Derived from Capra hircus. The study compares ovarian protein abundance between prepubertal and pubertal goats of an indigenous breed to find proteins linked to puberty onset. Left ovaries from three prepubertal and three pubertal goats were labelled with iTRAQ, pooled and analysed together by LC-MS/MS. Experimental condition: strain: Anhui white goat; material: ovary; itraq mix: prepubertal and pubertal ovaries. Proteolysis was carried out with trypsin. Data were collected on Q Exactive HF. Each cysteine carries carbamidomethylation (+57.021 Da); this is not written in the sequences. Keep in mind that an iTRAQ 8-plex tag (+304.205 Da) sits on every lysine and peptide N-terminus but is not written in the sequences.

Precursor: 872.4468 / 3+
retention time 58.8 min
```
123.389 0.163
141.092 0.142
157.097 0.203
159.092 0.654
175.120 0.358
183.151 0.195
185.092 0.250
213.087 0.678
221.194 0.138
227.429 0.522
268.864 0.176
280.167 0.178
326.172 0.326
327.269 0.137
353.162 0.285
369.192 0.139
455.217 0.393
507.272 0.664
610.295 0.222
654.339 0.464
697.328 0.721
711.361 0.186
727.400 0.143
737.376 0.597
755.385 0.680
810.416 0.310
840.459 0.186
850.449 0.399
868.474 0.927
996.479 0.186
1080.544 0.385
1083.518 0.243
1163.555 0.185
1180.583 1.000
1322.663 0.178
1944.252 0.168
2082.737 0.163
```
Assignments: 175.120 y1 +R, 610.295 y5, 697.328 y6 +S, 810.416 y7 +L, 996.479 y8 +W, 1083.518 y9 +S, 1180.583 y10 +P, 507.272 b2 +SD, 654.339 b3 +F, 755.385 b4 +T, 868.474 b5 +L, 1080.544 b7 +PD, 1322.663 b9 +LE, 1163.555 y10-17, 737.376 b4-18, 850.449 b5-18, 157.097 internal-PS-28, 185.092 internal-PS, 213.087 internal-PD, 326.172 internal-LPD, 455.217 internal-PDLE, 159.092 immonium W
Proposed peptides: {"SDFTLPDLELPSWLSTGNYR": 0.99}
Elemental formula: C112[13C]7H179N28[15N]O37
Error: -1.4 ppm